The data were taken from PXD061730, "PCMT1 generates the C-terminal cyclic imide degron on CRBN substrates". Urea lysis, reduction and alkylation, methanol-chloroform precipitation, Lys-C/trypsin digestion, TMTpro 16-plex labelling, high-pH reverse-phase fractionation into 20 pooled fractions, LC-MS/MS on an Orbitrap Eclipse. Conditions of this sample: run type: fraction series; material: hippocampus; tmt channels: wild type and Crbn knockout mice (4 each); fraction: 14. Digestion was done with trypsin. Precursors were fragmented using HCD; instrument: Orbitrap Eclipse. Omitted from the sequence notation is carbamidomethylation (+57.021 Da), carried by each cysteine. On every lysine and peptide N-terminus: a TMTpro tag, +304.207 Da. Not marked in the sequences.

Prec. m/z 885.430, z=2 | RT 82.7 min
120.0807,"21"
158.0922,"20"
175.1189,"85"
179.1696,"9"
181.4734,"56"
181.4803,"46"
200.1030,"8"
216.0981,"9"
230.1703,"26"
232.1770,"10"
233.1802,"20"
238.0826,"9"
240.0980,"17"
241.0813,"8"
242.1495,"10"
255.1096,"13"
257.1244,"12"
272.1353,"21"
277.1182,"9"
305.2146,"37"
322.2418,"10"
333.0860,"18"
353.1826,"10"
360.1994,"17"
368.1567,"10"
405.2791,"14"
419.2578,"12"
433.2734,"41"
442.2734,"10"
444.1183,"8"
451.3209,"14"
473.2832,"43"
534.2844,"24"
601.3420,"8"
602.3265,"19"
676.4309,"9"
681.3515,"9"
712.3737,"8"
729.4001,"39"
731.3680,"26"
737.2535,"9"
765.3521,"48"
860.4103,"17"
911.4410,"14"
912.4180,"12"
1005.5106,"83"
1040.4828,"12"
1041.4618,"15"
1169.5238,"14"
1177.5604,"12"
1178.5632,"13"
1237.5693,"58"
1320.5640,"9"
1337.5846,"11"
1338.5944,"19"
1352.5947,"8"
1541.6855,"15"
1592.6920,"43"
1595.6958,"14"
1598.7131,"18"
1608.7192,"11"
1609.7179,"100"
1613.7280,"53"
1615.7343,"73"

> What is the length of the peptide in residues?
The peptide has 12 residues.

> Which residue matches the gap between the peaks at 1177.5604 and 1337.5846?
Subtraction gives 160.0242, which matches the residue mass of cysteine (C) with carbamidomethylation (160.0306).

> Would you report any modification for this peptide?
Negative.

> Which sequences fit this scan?
1) QCGDFEQQLANR (prob. 0.99)

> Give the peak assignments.
175.12 is y1, 1005.51 is y8, 765.35 is b4, 473.28 is y4, 433.27 is b1, 729.40 is y6, 305.21 is intact tag, 120.08 is imm(F), 272.14 is y2-17, 158.09 is y1-17, 333.09 is internal-CGD, 360.20 is y3, 1041.46 is b6, 1169.52 is b7, 405.28 is a1, 1178.56 is y10 iso1, 1177.56 is y10, 912.42 is b5, 1337.58 is y11, 1320.56 is y11-17, 601.34 is y5, 712.37 is y6-17

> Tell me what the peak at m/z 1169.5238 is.
For m/z 1169.5238, the assignment is b7: the first 7 residues (QCGDFEQ), charge 1+.